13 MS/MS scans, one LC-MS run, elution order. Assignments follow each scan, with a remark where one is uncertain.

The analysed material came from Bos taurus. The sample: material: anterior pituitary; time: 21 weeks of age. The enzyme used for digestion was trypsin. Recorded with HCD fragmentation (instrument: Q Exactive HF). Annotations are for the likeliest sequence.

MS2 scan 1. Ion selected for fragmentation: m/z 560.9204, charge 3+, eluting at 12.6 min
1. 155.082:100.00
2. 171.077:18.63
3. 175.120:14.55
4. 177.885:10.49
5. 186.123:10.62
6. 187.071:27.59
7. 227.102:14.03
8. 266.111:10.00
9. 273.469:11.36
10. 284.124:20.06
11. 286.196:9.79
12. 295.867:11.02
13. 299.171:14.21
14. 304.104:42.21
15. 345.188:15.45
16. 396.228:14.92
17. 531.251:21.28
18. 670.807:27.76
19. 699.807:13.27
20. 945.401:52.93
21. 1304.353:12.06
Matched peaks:
| m/z | ion |
|---|---|
| 175.120 | y1 +R |
| 345.188 | y3 +P[+15.9949]G |
| 531.251 | y5 +GE |
| 670.807 | y13++ |
| 155.082 | b2 +GP |
| 284.124 | b3 +E |
| 266.111 | b3-H2O |
| 171.077 | internal-P[+15.9949]G |
| 186.123 | internal-GK |
| 187.071 | internal-EG |
| 227.102 | internal-PE |
| 299.171 | internal-P[+15.9949]GK |
Sequences that fit:
- GPEGPP[+15.9949]GKP[+15.9949]GEDGEP[+15.9949]GR (prob. 35%)

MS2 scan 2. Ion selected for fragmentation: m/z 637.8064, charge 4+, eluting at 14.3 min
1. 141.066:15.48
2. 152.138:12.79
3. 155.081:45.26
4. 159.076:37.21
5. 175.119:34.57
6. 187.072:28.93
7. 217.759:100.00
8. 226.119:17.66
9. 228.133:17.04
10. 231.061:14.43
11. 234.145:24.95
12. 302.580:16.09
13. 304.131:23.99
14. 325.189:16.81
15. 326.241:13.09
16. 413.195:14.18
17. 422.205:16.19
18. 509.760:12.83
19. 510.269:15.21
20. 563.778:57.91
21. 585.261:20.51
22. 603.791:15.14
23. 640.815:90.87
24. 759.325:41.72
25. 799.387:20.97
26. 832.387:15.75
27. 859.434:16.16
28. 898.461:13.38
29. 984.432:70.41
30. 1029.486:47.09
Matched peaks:
| m/z | ion |
|---|---|
| 175.119 | y1 +R |
| 859.434 | y8 |
| 1029.486 | y10 +P[+15.9949]G |
| 563.778 | y11++ +P |
| 640.815 | y13++ +PG |
| 187.072 | b2 +GE |
| 759.325 | b8 |
| 984.432 | b11 +PGA |
| 159.076 | a2 |
| 155.081 | internal-PG |
| 226.119 | internal-QP |
| 228.133 | internal-GAV |
| 325.189 | internal-PGAV |
| 422.205 | internal-PGPP[+15.9949]G |
| 510.269 | internal-PGAVGQ |
Sequences that fit:
- GESGNKGEPGAVGQPGPP[+15.9949]GPSGEEGKR (prob. 35%)

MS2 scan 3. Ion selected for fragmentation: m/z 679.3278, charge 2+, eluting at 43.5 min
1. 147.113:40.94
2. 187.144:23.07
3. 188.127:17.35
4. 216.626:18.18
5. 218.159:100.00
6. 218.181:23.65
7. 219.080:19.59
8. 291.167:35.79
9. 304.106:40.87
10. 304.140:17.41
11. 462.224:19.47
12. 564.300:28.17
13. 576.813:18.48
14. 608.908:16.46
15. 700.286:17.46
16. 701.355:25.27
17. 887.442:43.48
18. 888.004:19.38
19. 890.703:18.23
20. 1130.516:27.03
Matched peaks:
| m/z | ion |
|---|---|
| 147.113 | y1 +K |
| 291.167 | y3 +SG |
| 564.300 | y6 +SSV |
| 701.355 | y7 +H |
| 887.442 | y8 +W |
| 1130.516 | y10 +NE |
Sequences that fit:
- INNEWHSSVSGK (prob. 99%)
Mods: none
Error: -0.9 ppm
Order not fixed by the main ion series: I1-N2, N3-E4, S7-V9, S10-G11

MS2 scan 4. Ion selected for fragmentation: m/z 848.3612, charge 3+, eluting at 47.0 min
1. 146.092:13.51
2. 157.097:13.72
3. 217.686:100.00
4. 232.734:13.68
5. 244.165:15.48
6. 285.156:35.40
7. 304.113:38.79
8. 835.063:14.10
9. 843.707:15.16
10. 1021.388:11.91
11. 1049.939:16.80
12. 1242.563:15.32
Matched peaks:
| m/z | ion |
|---|---|
| 244.165 | y2 +PK |
| 1021.388 | y9 |
| 157.097 | b2 +GV |
| 285.156 | b3 +Q |
Sequences that fit:
- GVQC[+57.0215]PFGAMC[+57.0215]AVKN[+0.9840]GEAEC[+57.0215]AC[+57.0215]PK isolated at M+1 (prob. 60%)

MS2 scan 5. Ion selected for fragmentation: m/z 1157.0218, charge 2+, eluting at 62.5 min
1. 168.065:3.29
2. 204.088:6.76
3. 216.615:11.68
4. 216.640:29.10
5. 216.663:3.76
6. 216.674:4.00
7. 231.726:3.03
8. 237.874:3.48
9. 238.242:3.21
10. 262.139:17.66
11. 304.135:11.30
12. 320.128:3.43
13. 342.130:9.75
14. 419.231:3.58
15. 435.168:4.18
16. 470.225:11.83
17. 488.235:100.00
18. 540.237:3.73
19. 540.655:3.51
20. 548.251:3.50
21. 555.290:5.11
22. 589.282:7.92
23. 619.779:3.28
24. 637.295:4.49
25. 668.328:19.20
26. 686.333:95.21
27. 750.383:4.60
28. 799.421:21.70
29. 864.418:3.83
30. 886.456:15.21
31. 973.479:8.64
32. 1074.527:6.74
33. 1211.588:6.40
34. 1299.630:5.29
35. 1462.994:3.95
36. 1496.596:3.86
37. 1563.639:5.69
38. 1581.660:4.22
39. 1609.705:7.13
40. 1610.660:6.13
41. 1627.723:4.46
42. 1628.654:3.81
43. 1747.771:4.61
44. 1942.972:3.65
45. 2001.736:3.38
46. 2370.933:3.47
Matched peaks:
| m/z | ion |
|---|---|
| 262.139 | y2 +DK |
| 488.235 | y4 +PE |
| 589.282 | y5 +T |
| 686.333 | y6 +P |
| 799.421 | y7 +L |
| 886.456 | y8 +S |
| 973.479 | y9 +S |
| 1074.527 | y10 +T |
| 1211.588 | y11 +H |
| 1563.639 | y14 +NSC[+47.9847] |
| 1747.771 | y16 +AL |
| 419.231 | b4 |
| 637.295 | b6 +M[+15.9949]A |
| 750.383 | b7 +L |
| 864.418 | b8 +N |
| 1627.723 | b15 |
| 470.225 | y4-H2O |
| 668.328 | y6-H2O |
| 548.251 | b5-H2O |
| 1496.596 | b14-H2O |
| 1609.705 | b15-H2O |
| 1610.660 | b15-NH3 |
| 320.128 | internal-TM[+15.9949]A |
| 342.130 | internal-PED |
Sequences that fit:
- GFITM[+15.9949]ALNSC[+47.9847]HTSSLPTPEDK (prob. 85%)
Mods: oxidation on M5 and trioxidation on C10
Error: -0.4 ppm
Order not fixed by the main ion series: G1-T4, S9-C10, P18-E19, D20-K21

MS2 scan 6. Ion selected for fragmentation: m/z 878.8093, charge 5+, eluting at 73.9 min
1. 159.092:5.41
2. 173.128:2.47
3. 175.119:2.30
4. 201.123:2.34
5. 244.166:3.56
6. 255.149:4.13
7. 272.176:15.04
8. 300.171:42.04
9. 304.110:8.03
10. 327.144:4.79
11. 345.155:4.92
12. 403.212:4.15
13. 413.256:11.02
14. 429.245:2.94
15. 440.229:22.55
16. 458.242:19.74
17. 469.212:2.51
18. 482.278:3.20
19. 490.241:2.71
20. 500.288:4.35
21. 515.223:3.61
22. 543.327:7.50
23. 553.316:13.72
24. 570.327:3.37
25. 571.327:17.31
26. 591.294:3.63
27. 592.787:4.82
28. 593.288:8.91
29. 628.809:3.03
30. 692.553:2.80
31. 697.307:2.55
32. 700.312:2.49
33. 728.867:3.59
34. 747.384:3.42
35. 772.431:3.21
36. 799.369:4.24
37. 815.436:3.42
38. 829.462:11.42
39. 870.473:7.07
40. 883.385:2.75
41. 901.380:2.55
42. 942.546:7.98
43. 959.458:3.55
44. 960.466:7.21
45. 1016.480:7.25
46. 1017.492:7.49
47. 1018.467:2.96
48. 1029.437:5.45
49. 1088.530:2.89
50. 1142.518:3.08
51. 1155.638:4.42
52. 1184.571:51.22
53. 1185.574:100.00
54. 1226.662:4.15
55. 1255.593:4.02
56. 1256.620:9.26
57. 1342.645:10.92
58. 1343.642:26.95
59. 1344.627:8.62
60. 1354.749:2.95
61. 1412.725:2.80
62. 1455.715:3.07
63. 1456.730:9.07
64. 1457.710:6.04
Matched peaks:
| m/z | ion |
|---|---|
| 244.166 | y2 +PK |
| 429.245 | y4 +GQ |
| 815.436 | y7 +SWL |
| 1412.725 | y12 |
| 901.380 | b8 |
| 1029.437 | b9 +Q |
| 515.223 | b9++ |
| 1142.518 | b10 +I |
| 700.312 | b12++ +QE |
| 469.212 | b4-H2O |
| 697.307 | b6-H2O |
| 159.092 | imm W |
Sequences that fit:
- ENSRPMGEQIQEPESEHGSEPDFLHNPQMQISWLGQPK isolated at M+3 (prob. 55%)

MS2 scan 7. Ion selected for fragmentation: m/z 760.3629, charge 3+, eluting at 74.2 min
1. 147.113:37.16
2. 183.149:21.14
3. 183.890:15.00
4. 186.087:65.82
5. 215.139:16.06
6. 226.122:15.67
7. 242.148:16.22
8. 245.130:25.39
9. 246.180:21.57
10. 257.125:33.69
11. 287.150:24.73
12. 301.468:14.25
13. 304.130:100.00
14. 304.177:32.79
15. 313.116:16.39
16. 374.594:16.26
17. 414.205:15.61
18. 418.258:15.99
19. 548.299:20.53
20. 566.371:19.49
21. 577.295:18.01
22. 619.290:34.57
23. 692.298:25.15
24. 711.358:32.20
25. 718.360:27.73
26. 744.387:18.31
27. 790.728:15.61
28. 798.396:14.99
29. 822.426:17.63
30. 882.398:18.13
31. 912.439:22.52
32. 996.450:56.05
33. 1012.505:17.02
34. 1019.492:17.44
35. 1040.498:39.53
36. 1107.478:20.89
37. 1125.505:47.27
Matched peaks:
| m/z | ion |
|---|---|
| 147.113 | y1 +K |
| 246.180 | y2 +V |
| 619.290 | y5 +EED |
| 718.360 | y6 +V |
| 996.450 | y8 +DY |
| 1125.505 | y9 +E |
| 304.177 | b2 +FR |
| 548.299 | b4 +PF |
| 711.358 | b5 +Y |
| 798.396 | b6 +S |
| 912.439 | b7 +N |
| 1040.498 | b8 +Q |
| 577.295 | b9++ +L |
| 1107.478 | y9-H2O |
| 287.150 | b2-NH3 |
| 1012.505 | a8 |
| 242.148 | internal-QL |
| 245.130 | internal-PF |
Sequences that fit:
- FRPFYSNQLEDYVEEDVK isolated at M+1 (prob. 99%)
Mods: none
Order not fixed by the main ion series: F1-R2, P3-F4, D11-Y12, E14-D16

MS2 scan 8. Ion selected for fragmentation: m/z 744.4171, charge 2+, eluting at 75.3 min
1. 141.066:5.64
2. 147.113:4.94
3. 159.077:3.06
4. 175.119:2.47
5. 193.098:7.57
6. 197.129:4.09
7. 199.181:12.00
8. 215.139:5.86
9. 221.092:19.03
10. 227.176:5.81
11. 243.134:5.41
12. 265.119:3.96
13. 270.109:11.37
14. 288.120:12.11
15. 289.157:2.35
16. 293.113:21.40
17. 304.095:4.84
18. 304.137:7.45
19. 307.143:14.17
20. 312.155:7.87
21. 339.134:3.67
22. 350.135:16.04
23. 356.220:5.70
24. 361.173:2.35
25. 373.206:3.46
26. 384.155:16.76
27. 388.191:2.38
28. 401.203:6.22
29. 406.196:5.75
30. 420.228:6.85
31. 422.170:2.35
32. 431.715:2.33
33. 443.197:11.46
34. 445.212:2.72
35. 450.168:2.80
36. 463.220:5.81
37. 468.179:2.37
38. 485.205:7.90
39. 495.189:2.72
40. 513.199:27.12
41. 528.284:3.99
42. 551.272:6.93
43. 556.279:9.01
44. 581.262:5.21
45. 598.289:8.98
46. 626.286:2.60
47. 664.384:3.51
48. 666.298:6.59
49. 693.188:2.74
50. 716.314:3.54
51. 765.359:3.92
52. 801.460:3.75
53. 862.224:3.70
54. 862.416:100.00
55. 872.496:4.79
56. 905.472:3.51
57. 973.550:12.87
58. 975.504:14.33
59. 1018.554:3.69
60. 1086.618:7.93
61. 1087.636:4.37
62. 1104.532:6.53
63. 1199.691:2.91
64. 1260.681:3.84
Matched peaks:
| m/z | ion |
|---|---|
| 147.113 | y1 +K |
| 801.460 | y6 |
| 872.496 | y7 +A |
| 973.550 | y8 +T |
| 1086.618 | y9 +L |
| 1199.691 | y10 +I |
| 159.077 | b2 +GT |
| 288.120 | b3 +E |
| 401.203 | b4 +I |
| 141.066 | b2-H2O |
| 270.109 | b3-H2O |
| 373.206 | a4 |
Sequences that fit:
- GTEILTALQHIYK isolated at M+1 (prob. 90%)
Mods: none
Order not fixed by the main ion series: G1-T2, L8-Y12

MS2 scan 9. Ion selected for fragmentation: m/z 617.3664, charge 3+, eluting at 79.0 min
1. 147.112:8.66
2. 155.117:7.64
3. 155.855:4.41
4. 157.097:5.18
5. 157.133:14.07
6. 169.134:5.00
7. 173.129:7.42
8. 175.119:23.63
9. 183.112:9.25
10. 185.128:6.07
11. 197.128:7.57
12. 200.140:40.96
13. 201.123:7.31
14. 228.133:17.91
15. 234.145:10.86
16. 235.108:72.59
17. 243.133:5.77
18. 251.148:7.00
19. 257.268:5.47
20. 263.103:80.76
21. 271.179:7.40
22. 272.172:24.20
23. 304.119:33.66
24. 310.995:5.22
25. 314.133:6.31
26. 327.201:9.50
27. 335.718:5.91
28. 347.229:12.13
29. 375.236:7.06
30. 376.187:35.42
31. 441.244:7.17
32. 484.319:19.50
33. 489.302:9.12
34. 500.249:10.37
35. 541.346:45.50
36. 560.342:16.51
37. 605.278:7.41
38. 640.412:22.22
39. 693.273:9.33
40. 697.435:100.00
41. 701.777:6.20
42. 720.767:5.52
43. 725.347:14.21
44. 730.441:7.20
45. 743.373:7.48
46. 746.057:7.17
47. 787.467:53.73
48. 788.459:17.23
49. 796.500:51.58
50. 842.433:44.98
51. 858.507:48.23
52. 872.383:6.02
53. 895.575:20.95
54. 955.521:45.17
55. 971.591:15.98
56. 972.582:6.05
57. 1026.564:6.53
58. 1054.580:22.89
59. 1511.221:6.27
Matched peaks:
| m/z | ion |
|---|---|
| 175.119 | y1 +R |
| 484.319 | y4 +PVL |
| 541.346 | y5 +G |
| 271.179 | y5++ |
| 640.412 | y6 +V |
| 697.435 | y7 +G |
| 796.500 | y8 +V |
| 895.575 | y9 +V |
| 500.249 | b4 |
| 743.373 | b7 +GVS |
| 842.433 | b8 +V |
| 955.521 | b9 +L |
| 1054.580 | b10 +V |
| 725.347 | b7-H2O |
Sequences that fit:
- LRDN[+0.9840]GVSVLVVGVGPVLR (prob. 90%)
Mods: deamidation on N4
Error: -0.6 ppm
Order not fixed by the main ion series: L1-N4, G5-S7, P15-L17

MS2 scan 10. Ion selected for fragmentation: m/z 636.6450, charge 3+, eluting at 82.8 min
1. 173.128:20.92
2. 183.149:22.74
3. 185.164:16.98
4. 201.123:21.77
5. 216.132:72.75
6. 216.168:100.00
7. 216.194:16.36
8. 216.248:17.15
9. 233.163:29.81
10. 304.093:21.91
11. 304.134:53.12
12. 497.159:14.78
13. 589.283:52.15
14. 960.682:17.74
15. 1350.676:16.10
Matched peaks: none
Sequences that fit: no peptide assigned

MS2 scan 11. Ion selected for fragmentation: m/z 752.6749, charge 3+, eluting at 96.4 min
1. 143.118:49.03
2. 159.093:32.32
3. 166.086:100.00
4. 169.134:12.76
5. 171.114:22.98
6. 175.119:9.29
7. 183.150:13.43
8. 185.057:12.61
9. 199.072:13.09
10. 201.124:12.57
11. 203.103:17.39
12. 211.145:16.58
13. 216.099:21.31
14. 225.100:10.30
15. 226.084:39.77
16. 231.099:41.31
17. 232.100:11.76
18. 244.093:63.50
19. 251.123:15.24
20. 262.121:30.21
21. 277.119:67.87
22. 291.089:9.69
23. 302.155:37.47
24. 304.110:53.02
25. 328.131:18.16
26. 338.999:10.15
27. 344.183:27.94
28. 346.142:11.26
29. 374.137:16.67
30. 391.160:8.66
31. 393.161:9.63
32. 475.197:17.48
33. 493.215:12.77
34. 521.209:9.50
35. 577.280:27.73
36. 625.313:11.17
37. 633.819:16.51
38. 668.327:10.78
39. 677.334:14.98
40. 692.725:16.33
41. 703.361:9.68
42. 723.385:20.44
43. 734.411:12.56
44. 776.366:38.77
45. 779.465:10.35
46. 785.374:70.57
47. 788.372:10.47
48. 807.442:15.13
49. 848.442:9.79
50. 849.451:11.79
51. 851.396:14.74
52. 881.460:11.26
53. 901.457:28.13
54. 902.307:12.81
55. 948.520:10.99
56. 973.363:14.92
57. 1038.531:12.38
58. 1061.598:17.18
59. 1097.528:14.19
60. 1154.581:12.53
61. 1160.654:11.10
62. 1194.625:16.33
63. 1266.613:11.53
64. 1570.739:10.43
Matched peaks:
| m/z | ion |
|---|---|
| 166.086 | y1 +F |
| 171.114 | b2 +AV |
| 302.155 | b3 +M |
| 625.313 | b6 +VSH |
| 788.372 | b7 +Y |
| 901.457 | b8 +I |
| 1038.531 | b9 +H |
| 577.280 | b10++ +D |
| 1266.613 | b11 +L |
| 633.819 | b11++ |
| 677.334 | b12++ +S |
| 785.374 | b14++ +SE |
| 277.119 | y2-H2O |
| 391.160 | y3-H2O |
| 973.363 | y8-NH3 |
| 668.327 | b12-H2O++ |
| 776.366 | b14-H2O++ |
| 143.118 | a2 |
| 201.124 | internal-LS |
| 216.099 | internal-NE-CO |
| 225.100 | internal-SH |
| 226.084 | internal-NE-H2O |
| 244.093 | internal-NE |
| 262.121 | internal-FN |
| 393.161 | internal-MFN |
Sequences that fit:
- AVMVSHYIHDLSSEMFNEF (prob. 99%)
Mods: none
Error: +0.1 ppm
Order not fixed by the main ion series: A1-V2, V4-H6, S13-E14, M15-E18

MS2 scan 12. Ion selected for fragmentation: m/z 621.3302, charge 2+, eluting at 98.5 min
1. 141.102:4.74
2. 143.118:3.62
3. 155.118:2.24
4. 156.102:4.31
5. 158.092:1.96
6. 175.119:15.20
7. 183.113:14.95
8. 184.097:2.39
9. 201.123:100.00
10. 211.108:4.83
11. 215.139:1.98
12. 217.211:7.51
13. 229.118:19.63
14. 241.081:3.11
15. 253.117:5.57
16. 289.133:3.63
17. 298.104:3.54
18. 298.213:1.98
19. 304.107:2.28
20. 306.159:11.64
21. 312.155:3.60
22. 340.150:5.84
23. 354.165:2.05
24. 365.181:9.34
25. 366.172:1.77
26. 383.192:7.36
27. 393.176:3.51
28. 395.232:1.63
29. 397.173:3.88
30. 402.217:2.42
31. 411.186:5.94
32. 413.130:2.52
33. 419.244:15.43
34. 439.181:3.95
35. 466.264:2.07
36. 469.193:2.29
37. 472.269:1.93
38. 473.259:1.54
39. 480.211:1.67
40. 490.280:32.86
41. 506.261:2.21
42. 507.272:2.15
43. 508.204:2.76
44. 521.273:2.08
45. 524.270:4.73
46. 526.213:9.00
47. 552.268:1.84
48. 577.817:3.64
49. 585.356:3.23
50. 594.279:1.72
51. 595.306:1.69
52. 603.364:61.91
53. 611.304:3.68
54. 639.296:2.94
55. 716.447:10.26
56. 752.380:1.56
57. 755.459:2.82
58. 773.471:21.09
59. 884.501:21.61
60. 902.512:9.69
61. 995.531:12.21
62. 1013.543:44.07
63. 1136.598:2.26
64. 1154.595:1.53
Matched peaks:
| m/z | ion |
|---|---|
| 175.119 | y1 +R |
| 306.159 | y2 +M |
| 419.244 | y3 +L |
| 490.280 | y4 +A |
| 603.364 | y5 +L |
| 716.447 | y6 +I |
| 773.471 | y7 +G |
| 902.512 | y8 +E |
| 1013.543 | y9 +E[-18.0106] |
| 507.272 | y9++ |
| 229.118 | b2 +DL |
| 340.150 | b3 +E[-18.0106] |
| 469.193 | b4 +E |
| 526.213 | b5 +G |
| 639.296 | b6 +I |
| 752.380 | b7 +L |
| 158.092 | y1-NH3 |
| 289.133 | y2-NH3 |
| 402.217 | y3-NH3 |
| 472.269 | y4-H2O |
| 884.501 | y8-H2O |
| 995.531 | y9-H2O |
| 211.108 | b2-H2O |
| 508.204 | b5-H2O |
| 201.123 | a2 |
| 312.155 | a3 |
| 611.304 | a6 |
| 241.081 | internal-E[-18.0106]E |
| 298.104 | internal-E[-18.0106]EG |
| 298.213 | internal-ILA |
| 354.165 | internal-LE[-18.0106]E |
| 411.186 | internal-LE[-18.0106]EG |
Sequences that fit:
- DLE[-18.0106]EGILALMR (prob. 85%)
Mods: dehydration on E3
Error: -2.2 ppm
Order not fixed by the main ion series: D1-L2

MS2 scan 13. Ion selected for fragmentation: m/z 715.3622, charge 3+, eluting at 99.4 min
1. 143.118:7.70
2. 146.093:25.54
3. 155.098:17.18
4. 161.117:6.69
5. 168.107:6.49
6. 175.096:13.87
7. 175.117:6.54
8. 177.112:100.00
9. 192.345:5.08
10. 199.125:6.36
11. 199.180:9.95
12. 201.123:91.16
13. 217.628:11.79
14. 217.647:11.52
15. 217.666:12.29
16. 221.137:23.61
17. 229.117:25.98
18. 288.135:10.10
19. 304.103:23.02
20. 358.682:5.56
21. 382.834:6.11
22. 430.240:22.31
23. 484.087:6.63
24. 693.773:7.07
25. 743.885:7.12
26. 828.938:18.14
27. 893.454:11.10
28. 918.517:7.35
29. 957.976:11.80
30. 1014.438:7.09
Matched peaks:
| m/z | ion |
|---|---|
| 175.117 | y1 +R |
| 430.240 | y4 +GTP |
| 743.885 | y13++ |
| 828.938 | y15++ +GI |
| 893.454 | y16++ +E |
| 957.976 | y17++ +E |
| 229.117 | b2 +DL |
| 201.123 | a2 |
Sequences that fit:
- DLEEGILALMREVEDGTPR isolated at M+1 (prob. 90%)
Mods: none
Order not fixed by the main ion series: D1-L2, G5-I6, L7-D15, G16-P18